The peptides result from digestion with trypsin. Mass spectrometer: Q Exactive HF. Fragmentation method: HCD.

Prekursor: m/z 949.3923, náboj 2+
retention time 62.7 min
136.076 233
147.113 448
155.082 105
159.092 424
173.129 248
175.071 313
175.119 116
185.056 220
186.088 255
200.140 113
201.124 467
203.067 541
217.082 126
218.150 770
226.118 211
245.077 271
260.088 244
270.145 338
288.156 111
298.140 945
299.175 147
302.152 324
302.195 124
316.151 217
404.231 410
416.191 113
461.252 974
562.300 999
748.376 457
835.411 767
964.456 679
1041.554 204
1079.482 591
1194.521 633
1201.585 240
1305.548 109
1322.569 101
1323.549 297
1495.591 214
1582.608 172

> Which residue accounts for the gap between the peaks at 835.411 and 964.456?
For a gap of 129.045, the match is glutamate (E), with residue mass 129.043.

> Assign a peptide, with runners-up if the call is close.
DSLSGDEN[Deamidated]DESWTGWAK [very high, 99%]

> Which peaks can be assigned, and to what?
562.300: y5
461.252: y4
298.140: b3-H2O
218.150: y2
835.411: y7
964.456: y8
1194.521: y10
1079.482: y9
203.067: b2
201.124: y2-NH3
748.376: y6
147.113: y1
159.092: immonium W
404.231: y3
175.071: a2
1323.549: y11
245.077: DE internal
260.088: SGD internal
185.056: b2-H2O
316.151: b3
1495.591: y13
217.082: ES internal
416.191: TGWA internal
200.140: y2-H2O
288.156: a3
1305.548: y11-H2O